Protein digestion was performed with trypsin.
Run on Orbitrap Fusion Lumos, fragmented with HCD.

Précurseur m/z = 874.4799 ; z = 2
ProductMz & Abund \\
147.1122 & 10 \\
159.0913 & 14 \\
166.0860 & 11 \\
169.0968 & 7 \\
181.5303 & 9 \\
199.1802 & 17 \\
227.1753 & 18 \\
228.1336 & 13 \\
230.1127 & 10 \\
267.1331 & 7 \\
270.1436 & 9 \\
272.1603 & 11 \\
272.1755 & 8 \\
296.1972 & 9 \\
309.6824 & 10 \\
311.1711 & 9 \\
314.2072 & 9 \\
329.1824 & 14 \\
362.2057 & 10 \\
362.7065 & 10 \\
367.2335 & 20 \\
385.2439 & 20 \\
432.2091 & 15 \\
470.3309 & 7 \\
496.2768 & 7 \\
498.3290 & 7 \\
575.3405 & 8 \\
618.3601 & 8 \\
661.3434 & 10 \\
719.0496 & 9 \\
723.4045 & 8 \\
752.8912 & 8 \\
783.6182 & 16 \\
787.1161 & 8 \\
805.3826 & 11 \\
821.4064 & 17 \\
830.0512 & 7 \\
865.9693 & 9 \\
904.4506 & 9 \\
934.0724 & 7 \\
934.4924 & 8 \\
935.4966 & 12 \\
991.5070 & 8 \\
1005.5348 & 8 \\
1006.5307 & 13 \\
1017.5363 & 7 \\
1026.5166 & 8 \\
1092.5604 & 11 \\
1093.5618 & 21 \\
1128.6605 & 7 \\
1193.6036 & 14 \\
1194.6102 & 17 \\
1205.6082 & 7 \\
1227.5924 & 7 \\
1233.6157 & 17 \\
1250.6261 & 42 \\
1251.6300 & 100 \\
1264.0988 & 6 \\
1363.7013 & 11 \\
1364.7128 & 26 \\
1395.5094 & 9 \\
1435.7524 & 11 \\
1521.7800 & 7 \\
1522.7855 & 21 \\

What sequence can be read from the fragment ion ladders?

Neutral mass 1746.945 Da (precursor m/z 874.4799, 2+).

y ions read from the C-terminal end; the starting point is water plus a proton (19.018):
y1 147.1122: +128.0944 = K
y? 575.3405: +428.2283 = a gap of unknown composition
y? 821.4064: +246.0659 = a gap that fits D + M (order open)
y? 934.4924: +113.0860 = L/I
y? 1005.5348: +71.0424 = A
y? 1092.5604: +87.0256 = S
y? 1193.6036: +101.0432 = T
y? 1250.6261: +57.0225 = G
y? 1363.7013: +113.0752 = L/I
y? 1521.7800: +158.0787 = a gap that fits A + S, or G + T (order open)
Between the last y ion and the whole peptide (MH+): 226.17 = a mass that would fit L/I + L/I

b series read N-terminus first; origin at a proton (1.007):
b2 227.1753: +226.1680 = a mass that would fit L/I + L/I
b3 314.2072: +87.0319 = S
b4 385.2439: +71.0367 = A
b5 498.3290: +113.0851 = L/I

Putting the steps together: <226.1680>SALGTSAL<246.0659><428.2283>K. This is not a full sequence. L stands for leucine or isoleucine, which have the same mass.

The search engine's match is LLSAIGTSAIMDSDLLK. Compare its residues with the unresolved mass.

- LL: calculated 226.168, observed 226.1680
- MD: calculated 246.067, observed 246.0659
- SDLL: calculated 428.227, observed 428.2283
The whole peptide comes to 1746.944 Da, against 1746.945 measured.

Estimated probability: 99%
Peak annotations:
- y1, 147.1122
- a2, 199.1802
- b2, 227.1753
- internal LSA, 272.1603
- b3-H2O, 296.1972
- b3, 314.2072
- internal SAIG, 329.1824
- b4-H2O, 367.2335
- b4, 385.2439
- a5, 470.3309
- b5, 498.3290
- y5, 575.3405
- y7, 821.4064
- prec-NH3²⁺, 865.9693
- y8, 934.4924
- y9, 1005.5348
- y10, 1092.5604
- y11, 1193.6036
- y11 13C, 1194.6102
- y12-NH3, 1233.6157
- y12, 1250.6261
- y13, 1363.7013
- y15, 1521.7800